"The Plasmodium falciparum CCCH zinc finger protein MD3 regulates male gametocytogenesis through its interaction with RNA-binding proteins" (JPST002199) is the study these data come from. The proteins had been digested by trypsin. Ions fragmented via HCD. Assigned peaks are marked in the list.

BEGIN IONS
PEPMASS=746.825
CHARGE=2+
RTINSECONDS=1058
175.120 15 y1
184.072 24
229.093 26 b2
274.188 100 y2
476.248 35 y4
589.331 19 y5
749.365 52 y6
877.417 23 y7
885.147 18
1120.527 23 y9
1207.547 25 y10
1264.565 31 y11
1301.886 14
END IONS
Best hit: NNGSNEQC(+57.02)ISDVR
Reliability: firm
Mods: carbamidomethylation on C8 | Elemental formula: C56H93N21O25S | Calculated mass: 1491.6372 Da | Share of listed intensity explained: 86% | Backbone bonds with an ion: 9 of 12 | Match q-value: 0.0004 | Order not fixed by the main ion series: N5-E6, S10-D11